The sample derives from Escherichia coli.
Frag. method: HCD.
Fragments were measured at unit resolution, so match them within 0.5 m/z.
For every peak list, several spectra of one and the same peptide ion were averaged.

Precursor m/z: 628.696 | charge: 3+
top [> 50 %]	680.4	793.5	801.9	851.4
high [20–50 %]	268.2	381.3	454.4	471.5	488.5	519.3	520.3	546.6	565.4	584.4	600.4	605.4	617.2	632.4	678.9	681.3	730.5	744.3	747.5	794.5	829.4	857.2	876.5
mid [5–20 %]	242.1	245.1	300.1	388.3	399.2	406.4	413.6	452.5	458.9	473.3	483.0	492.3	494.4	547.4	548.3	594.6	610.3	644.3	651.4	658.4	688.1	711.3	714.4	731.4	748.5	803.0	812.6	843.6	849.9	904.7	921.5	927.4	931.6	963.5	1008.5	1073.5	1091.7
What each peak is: 381.3 -> y3 +L(+6)DK | 494.4 -> y4 +L | 565.4 -> y5 +A | 680.4 -> y6 +D | 793.5 -> y7 +L | 921.5 -> y8 +Q | 1008.5 -> y9 +S | 519.3 -> b5 | 632.4 -> b6 +L | 747.5 -> b7 +D | 876.5 -> b8 +E | 963.5 -> b9 +S | 1091.7 -> b10 +Q | 546.6 -> b10(2+) | 245.1 -> y2-NH3 | 473.3 -> b9-H2O(2+) | 681.3 -> y6 13C | 748.5 -> b7 13C | 794.5 -> y7 13C
Peptide: KAVTL(+6)LDESQLDALL(+6)DK
Conf.: very high, 99%
Modified residues: a heavy SILAC label on L5 and a heavy SILAC label on L15 | Molecular formula: C70[13C]12H142N20O29 | Calculated mass: 1883.0654 Da | Bonds covered: 10 of 16 | Protein: DNA helicase IV (helD, P15038) | Location: 536-552 | Taxon: Escherichia coli | Order not fixed by the main ion series: K1-L5, L15-K17